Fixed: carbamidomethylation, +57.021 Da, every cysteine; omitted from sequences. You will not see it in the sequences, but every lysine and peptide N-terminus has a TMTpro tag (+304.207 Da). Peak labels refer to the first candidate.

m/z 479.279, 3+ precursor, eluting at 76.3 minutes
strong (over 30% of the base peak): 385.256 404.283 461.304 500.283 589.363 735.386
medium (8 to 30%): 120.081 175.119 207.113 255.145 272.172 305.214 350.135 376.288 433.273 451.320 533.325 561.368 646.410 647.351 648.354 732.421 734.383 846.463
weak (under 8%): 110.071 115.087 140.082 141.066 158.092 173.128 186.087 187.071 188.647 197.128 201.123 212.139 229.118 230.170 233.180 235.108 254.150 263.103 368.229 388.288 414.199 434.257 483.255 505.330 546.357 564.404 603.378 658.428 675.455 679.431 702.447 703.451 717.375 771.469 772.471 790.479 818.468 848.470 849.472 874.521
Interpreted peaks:
mz,ion
175.12,y1 +R
272.17,y2 +P
385.26,y3 +L
500.28,y4 +D
647.35,y5 +F
734.38,y6 +S
404.28,b1 +V
461.30,b2 +G
589.36,b3 +Q
702.45,b4 +I
158.09,y1-NH3
255.15,y2-NH3
368.23,y3-NH3
483.26,y4-NH3
771.47,b5-H2O
376.29,a1
561.37,a3
173.13,internal IS-CO
186.09,internal GQ
201.12,internal IS
207.11,internal SF-CO
229.12,internal DL
235.11,internal SF
263.10,internal FD
350.14,internal SFD
120.08,immonium F
305.21,tag ion
Top hit: VGQISFDLPR
Probability: 0.99
Chemical formula: C59[13C]7H107N15[15N]2O18 | Theoretical neutral mass: 1434.8156 Da | Intensity explained: 64% | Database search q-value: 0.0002 | Taxon: Rattus norvegicus | Neutral mass: 1434.815 Da

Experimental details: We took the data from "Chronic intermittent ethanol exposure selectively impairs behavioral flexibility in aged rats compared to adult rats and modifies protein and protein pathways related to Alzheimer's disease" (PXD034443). The sample was taken from Rattus norvegicus. Digestion of the proteins employed trypsin. Data were collected on Q Exactive HF.